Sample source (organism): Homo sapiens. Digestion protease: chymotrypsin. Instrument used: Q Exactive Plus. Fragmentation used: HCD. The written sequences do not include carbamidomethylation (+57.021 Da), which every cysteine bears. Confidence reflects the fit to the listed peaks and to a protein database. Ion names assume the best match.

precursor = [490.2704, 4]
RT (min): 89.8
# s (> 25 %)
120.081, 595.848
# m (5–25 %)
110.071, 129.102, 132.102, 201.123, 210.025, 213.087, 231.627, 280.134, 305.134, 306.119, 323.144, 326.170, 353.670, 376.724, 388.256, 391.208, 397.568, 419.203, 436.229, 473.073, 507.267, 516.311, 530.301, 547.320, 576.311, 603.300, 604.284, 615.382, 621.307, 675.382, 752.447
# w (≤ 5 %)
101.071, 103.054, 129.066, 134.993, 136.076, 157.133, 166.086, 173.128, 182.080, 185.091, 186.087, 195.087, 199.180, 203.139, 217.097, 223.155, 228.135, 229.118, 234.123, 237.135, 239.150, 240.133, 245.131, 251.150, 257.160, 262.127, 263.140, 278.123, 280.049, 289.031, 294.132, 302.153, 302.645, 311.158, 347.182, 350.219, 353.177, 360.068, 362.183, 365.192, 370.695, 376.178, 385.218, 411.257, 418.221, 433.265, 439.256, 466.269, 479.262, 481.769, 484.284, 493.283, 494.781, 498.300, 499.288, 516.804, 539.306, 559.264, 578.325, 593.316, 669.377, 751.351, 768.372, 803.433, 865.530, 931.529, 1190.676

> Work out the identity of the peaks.
m/z 132.102: y1 +L
m/z 203.139: y2 +A
m/z 388.256: y4 +KG
m/z 516.311: y5 +Q
m/z 615.382: y6 +V
m/z 752.447: y7 +H
m/z 376.724: y7(2+)
m/z 865.530: y8 +I
m/z 433.265: y8(2+)
m/z 547.320: y10(2+) +DI
m/z 1190.676: y11 +P
m/z 595.848: y11(2+)
m/z 397.568: y11(3+)
m/z 669.377: y12(2+) +F
m/z 186.087: b2 +QG
m/z 323.144: b3 +H
m/z 436.229: b4 +L
m/z 507.267: b5 +A
m/z 621.307: b6 +N
m/z 311.158: b6(2+)
m/z 768.372: b7 +F
m/z 499.288: y5-17
m/z 305.134: b3-18
m/z 306.119: b3-17
m/z 418.221: b4-18
m/z 419.203: b4-17
m/z 245.131: b5-18(2+)
m/z 603.300: b6-18
m/z 604.284: b6-17
m/z 302.153: b6-18(2+)
m/z 302.645: b6-17(2+)
m/z 751.351: b7-17
m/z 376.178: b7-17(2+)
m/z 101.071: a1
m/z 593.316: a6
m/z 129.066: int GA
m/z 185.091: int PD-28
m/z 195.087: int GH
m/z 201.123: int DI-28
m/z 213.087: int PD
m/z 223.155: int HL-28
m/z 228.135: int VQ
m/z 229.118: int DI
m/z 237.135: int HV
m/z 251.150: int HL
m/z 257.160: int QK
m/z 326.170: int PDI
m/z 350.219: int IHV
m/z 365.192: int HVQ
m/z 385.218: int QKGA
m/z 439.256: int PDII
m/z 479.262: int DIIH
m/z 576.311: int PDIIH
m/z 675.382: int PDIIHV
m/z 110.071: imm H
m/z 120.081: imm F

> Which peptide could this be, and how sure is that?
{"QGHLANFPDIIHVQKGAL": "secure"}

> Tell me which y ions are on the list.
y1, y2, y4, y5, y6, y7, y8, y10, y11 and y12.

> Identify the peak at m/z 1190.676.
m/z 1190.676: y11, the last 11 residues (PDIIHVQKGAL), charge 1+.